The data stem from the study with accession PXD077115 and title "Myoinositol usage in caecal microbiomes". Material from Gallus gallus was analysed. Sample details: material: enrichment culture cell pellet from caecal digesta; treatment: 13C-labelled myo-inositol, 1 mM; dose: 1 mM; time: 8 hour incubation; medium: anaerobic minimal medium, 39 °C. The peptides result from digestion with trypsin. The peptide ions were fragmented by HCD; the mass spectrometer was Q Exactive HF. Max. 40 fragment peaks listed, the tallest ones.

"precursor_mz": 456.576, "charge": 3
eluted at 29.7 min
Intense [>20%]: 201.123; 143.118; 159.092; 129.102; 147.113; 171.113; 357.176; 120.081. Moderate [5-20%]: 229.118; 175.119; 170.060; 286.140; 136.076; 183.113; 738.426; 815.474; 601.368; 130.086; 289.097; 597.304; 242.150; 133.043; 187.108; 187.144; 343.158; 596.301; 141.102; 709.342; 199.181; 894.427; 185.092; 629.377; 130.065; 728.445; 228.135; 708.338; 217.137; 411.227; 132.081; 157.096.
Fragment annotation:
147.113 y1 +K
601.368 y6
738.426 y7 +H
229.118 b2 +DL
357.176 b4 +AG
129.102 y1-18
130.086 y1-17
201.123 a2
242.150 internal LAG
289.097 internal AGC[+57.0215]
133.043 imm C(cam)
Peptide: DLAGC[+57.0215]IHGLANVK (strong, 90%)
Mods: carbamidomethylation on C5; Calculated mass: 1366.7027 Da; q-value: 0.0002; Order not shown by the fragments: D1-L2, A3-G4, C5-I6, G8-V12